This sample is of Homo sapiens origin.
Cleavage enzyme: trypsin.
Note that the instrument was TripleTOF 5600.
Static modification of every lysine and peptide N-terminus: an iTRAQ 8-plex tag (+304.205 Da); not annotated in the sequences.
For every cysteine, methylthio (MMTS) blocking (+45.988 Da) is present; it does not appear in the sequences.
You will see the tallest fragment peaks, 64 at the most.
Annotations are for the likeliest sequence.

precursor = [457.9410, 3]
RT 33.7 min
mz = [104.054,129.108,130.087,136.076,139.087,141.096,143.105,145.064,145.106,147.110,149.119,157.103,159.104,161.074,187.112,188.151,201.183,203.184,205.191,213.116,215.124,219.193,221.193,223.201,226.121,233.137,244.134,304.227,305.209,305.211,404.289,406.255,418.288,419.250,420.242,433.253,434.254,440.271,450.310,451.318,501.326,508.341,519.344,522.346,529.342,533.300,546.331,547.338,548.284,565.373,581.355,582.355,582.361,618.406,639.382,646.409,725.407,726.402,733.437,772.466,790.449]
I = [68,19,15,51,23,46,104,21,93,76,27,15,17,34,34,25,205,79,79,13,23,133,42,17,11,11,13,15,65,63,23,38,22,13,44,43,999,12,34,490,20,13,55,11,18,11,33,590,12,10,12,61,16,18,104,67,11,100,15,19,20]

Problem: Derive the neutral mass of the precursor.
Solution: Multiplying (m/z − 1.00728) by 3 gives a neutral mass of 1370.801 Da.

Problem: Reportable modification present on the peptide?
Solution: No, nothing to report.

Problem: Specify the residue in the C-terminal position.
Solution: The residue is lysine (K).

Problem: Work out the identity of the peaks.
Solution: Imm-M at 104.05, whole tag at 305.21, a1 at 406.26, b1 at 434.25, y1 at 451.32, a2 at 519.34, b2 at 547.34, y2 at 582.36, a3 at 618.41, y3 at 639.38, b3 at 646.41, y4 at 726.40, b4 at 733.44, b5 at 790.45

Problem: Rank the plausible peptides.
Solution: EIVSGMK 99%

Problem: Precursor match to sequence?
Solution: -3.0 ppm, based on a calculated m/z of 457.9424.

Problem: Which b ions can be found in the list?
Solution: b1, b2, b3, b4 and b5.

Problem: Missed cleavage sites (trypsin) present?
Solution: None.